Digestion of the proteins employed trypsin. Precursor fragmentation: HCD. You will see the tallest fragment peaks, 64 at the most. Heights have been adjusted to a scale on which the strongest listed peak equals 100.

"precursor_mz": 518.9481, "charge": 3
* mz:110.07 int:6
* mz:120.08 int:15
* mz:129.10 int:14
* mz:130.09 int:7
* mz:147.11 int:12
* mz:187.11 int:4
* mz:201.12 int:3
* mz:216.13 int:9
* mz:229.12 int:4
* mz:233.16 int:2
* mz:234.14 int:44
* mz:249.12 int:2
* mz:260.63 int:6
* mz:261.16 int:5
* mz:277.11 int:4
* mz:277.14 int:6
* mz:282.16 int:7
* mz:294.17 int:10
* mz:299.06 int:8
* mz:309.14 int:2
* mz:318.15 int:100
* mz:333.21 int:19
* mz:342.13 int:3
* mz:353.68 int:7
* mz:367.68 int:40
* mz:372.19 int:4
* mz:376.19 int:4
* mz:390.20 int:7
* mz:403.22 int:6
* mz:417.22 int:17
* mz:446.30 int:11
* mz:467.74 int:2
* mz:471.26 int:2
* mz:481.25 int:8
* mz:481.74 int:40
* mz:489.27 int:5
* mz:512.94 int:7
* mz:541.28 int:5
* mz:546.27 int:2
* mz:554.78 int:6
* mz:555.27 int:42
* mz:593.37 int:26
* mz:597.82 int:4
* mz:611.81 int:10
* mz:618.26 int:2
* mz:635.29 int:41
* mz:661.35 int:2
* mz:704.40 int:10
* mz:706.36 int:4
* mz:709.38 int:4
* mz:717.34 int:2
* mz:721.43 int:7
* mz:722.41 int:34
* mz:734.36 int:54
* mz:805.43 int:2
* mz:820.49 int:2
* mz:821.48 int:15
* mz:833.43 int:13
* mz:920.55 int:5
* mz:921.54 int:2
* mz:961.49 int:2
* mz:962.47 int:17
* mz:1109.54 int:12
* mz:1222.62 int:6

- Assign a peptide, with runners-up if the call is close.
  #1 HRPEDVVQ(+0.98)FLVSK, 99%

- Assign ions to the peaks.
  110.07 = imm H; 120.08 = imm F; 129.10 = y1-H2O; 130.09 = y1-NH3; 147.11 = y1; 187.11 = b3-H2O++; 201.12 = int(VQ(+0.98)-CO); 216.13 = y2-H2O; 229.12 = int(VQ(+0.98)); 233.16 = int(FL-CO); 234.14 = y2; 260.63 = b4++; 261.16 = int(FL); 277.14 = b2-NH3; 294.17 = b2; 309.14 = b5-H2O++; 318.15 = b5++; 333.21 = y3; 342.13 = int(PED); 367.68 = b6++; 376.19 = int(VQ(+0.98)F); 390.20 = int(Q(+0.98)FL); 417.22 = b7++; 446.30 = y4; 481.74 = b8++; 489.27 = int(VQ(+0.98)FL); 512.94 = p-H2O+++; 546.27 = b9-H2O++; 555.27 = b9++; 593.37 = y5; 611.81 = b10++; 618.26 = b5-NH3; 635.29 = b5; 661.35 = b11++; 704.40 = y6-H2O; 706.36 = a6; 709.38 = y12++; 717.34 = b6-NH3; 722.41 = y6; 734.36 = b6; 805.43 = a7; 821.48 = y7; 833.43 = b7; 962.47 = b8; 1109.54 = b9; 1222.62 = b10

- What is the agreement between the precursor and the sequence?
  Calc. m/z 518.9473, error +1.5 ppm.

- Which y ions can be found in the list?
  y1, y2, y3, y4, y5, y6, y7 and y12.

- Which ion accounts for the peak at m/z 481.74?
  m/z 481.74 = b8++; the first 8 residues (HRPEDVVQ), charge 2+.

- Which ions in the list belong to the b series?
  b2, b4, b5, b6, b7, b8, b9, b10 and b11.